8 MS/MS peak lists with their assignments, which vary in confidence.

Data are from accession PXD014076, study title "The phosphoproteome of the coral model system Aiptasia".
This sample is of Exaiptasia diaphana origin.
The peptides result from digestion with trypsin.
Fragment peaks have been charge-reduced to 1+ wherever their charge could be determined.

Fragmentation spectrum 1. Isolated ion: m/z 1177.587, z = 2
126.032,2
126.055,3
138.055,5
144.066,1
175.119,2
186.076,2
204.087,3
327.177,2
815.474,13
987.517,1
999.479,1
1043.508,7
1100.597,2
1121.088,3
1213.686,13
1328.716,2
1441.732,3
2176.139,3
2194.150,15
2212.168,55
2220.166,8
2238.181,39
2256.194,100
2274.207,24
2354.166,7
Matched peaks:
y1	175.119
y8	815.474
y10	987.517
y11	1100.597
y12	1213.686
y13	1328.716
b3-H3PO4	327.177
b10-H3PO4	1043.508
b14-H3PO4	1441.732
precursor	2354.166
Suggested sequence: RTS(ph)TSTAQIDIIGDLLTAGANR
Match confidence: possible
Not ruled out: RTSTS(ph)TAQIDIIGDLLTAGANR (unlikely); RT(ph)STSTAQIDIIGDLLTAGANR (unlikely); RTST(ph)STAQIDIIGDLLTAGANR (unlikely)

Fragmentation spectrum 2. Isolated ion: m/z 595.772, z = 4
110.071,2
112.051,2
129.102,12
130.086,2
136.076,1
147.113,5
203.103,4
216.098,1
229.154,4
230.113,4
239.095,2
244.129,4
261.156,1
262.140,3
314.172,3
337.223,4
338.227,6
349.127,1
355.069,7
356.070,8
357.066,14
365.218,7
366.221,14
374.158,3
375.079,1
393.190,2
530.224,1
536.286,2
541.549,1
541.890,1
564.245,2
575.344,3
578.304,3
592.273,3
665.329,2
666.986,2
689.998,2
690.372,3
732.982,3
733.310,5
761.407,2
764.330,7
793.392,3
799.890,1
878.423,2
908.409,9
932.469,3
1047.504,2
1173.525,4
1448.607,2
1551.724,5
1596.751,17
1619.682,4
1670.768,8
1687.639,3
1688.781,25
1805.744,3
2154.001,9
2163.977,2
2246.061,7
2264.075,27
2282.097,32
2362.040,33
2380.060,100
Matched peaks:
y1	147.113
y2	262.140
y5	575.344
y6	690.372
y7	761.407
y9	932.469
y10	1047.504
y15	1596.751
b13	1448.607
b15	1619.682
b16³⁺	564.245
b17	1805.744
y1-H2O	129.102
y1-NH3	130.086
y2-H2O	244.129
y21-H3PO4	2154.001
Imm-H	110.071
Suggested sequence: KS(ph)STGDKPESVHDGNADSLLDK
Match confidence: unlikely
Not ruled out: KSS(ph)TGDKPESVHDGNADSLLDK (unlikely); KSSTGDKPES(ph)VHDGNADSLLDK (unlikely); KSST(ph)GDKPESVHDGNADSLLDK (unlikely)

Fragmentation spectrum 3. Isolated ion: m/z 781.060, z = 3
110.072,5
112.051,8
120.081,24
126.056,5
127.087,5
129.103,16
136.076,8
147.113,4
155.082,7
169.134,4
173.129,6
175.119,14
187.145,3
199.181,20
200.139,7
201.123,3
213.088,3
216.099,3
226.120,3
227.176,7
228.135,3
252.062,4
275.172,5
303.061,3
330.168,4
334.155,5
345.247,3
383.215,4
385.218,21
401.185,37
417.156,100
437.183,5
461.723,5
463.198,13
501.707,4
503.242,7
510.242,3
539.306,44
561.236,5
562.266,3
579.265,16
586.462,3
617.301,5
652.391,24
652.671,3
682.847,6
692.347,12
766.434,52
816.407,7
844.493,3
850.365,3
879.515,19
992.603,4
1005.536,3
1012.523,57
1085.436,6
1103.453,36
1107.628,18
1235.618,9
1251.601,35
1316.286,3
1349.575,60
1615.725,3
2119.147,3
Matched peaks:
y1	175.119
y3	383.215
y5	539.306
y6	652.391
y7	766.434
y8	879.515
y9	992.603
y10	1107.628
b4	510.242
b9²⁺	561.236
b11	1349.575
b5-H3PO4	579.265
b6-H3PO4	692.347
b7-H2O²⁺	437.183
b8-H3PO4²⁺	461.723
b8-H2O²⁺	501.707
b9-H2O	1103.453
b11-H3PO4	1251.601
b12-H3PO4²⁺	682.847
int(LL-CO)	199.181
int(LN-CO)	200.139
int(LL)	227.176
int(LN)	228.135
int(TLD)	330.168
Imm-H	110.072
Suggested sequence: DRTHS(ph)ITETLDLLNLGVAHR
Match confidence: likely
Not ruled out: DRTHSIT(ph)ETLDLLNLGVAHR (unlikely)

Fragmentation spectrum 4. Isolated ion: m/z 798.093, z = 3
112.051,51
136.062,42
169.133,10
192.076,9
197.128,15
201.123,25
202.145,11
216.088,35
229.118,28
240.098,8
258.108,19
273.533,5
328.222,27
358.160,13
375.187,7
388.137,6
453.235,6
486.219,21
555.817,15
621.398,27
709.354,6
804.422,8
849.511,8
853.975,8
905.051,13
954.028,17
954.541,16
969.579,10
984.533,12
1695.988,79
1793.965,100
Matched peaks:
y3	328.222
y6	621.398
y16²⁺	853.975
y17	1793.965
y18²⁺	954.028
b2	229.118
b3	358.160
b4	486.219
y17-H3PO4	1695.988
a2	201.123
int(PV-CO)	169.133
int(PV)	197.128
int(EQ-H2O)	240.098
int(EQ)	258.108
Suggested sequence: DLEQISVNRPPS(ph)GGKLPPVPVI
Match confidence: likely
Not ruled out: DLEQIS(ph)VNRPPSGGKLPPVPVI (unlikely)

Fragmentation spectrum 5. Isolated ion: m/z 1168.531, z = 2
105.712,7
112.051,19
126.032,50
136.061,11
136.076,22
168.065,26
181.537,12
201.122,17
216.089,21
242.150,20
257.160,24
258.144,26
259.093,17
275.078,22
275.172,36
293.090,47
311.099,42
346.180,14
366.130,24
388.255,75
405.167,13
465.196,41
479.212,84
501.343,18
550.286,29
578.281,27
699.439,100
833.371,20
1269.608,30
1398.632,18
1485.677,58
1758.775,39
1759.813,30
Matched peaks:
y2	275.172
y3	388.255
y4	501.343
y6	699.439
y11	1269.608
y13	1485.677
y16	1758.775
b2	201.122
b4	479.212
b5	578.281
y2-H2O	257.160
y2-NH3	258.144
b8-H2O	833.371
a5	550.286
int(IQ)	242.150
int(SYD)	366.130
int(SYDV)	465.196
Imm-Y	136.076
Suggested sequence: LSYDVGSESESQTSS(ph)PTLIQK
Match confidence: likely
Not ruled out: LSYDVGSESESQTS(ph)SPTLIQK (unlikely); LSYDVGSESESQT(ph)SSPTLIQK (unlikely)

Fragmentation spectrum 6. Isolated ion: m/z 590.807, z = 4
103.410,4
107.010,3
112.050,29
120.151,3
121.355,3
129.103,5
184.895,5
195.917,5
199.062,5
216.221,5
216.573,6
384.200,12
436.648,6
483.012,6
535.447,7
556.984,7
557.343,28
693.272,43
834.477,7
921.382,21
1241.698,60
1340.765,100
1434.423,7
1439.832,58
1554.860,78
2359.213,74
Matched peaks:
y5	557.343
y11	1241.698
y12	1340.765
y13	1439.832
y14	1554.860
y15²⁺	834.477
b6	693.272
b8	921.382
b4-H3PO4	384.200
Suggested sequence: RSS(ph)APNLDVVNADKQKPALTR
Match confidence: possible
Not ruled out: RS(ph)SAPNLDVVNADKQKPALTR (possible)

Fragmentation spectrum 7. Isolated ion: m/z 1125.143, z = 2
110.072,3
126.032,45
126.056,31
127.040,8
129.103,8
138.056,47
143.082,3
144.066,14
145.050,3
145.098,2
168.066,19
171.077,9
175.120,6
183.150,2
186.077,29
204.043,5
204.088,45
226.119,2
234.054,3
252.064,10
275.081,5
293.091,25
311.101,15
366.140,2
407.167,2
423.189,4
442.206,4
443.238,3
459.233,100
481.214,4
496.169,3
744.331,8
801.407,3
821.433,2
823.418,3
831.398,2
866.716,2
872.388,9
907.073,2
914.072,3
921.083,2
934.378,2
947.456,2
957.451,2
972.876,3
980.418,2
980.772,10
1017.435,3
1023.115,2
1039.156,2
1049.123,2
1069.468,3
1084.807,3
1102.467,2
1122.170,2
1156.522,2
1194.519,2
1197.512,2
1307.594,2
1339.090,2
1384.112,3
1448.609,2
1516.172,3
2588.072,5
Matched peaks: none made
Suggested sequence: unknown

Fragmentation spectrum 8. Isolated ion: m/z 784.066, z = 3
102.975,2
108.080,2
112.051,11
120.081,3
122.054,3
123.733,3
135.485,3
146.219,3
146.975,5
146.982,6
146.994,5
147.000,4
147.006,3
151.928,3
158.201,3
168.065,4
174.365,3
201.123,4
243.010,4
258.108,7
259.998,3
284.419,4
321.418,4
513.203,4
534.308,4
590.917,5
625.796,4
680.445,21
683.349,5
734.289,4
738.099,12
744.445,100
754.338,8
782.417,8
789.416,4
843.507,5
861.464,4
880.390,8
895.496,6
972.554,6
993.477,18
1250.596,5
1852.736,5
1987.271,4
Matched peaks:
y4	534.308
y6	744.445
y7	843.507
y8	972.554
b8	880.390
b9	993.477
b11	1250.596
b11²⁺	625.796
b13²⁺	754.338
y6-CH4SO	680.445
b7-H3PO4	683.349
b8-H3PO4	782.417
b9-H3PO4	895.496
int(QE)	258.108
Suggested sequence: SSRPSS(ph)VVIQEQEVPLVIM(ox)R
Match confidence: unlikely
Not ruled out: S(ph)SRPSSVVIQEQEVPLVIM(ox)R (unlikely); SSRPS(ph)SVVIQEQEVPLVIM(ox)R (unlikely); SS(ph)RPSSVVIQEQEVPLVIM(ox)R (unlikely)